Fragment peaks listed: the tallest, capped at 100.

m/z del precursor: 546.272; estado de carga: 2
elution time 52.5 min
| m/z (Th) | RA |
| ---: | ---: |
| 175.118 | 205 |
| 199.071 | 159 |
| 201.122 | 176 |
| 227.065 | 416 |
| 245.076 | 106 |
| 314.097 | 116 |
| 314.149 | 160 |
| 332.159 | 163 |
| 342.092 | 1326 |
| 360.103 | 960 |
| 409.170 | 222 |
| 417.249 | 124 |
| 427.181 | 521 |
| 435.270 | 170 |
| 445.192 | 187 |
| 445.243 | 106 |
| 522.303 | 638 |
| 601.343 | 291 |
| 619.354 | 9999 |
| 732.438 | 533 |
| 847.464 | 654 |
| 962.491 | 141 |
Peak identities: 175.118 is y1, 227.065 is b2-H2O, 245.076 is b2, 314.149 is int(PSF-H2O), 332.159 is int(PSF), 342.092 is b3-H2O, 360.103 is b3, 435.270 is y3, 445.243 is int(IPSF), 522.303 is y4, 601.343 is y5-H2O, 619.354 is y5, 732.438 is y6, 847.464 is y7, 962.491 is y8
Proposed sequence: EDDIPSFIR
Est. probability: 99%
Formula: C48H74N12O17
Explained intensity: 91%
Bond coverage: 7 of 8

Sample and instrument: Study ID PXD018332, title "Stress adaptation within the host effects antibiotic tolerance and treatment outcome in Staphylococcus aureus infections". The sample was obtained from Staphylococcus aureus. Experimental condition: extract: insoluble protein fraction, trypsin digest. The protein sample was treated with trypsin for digestion. Acquisition instrument: Q Exactive.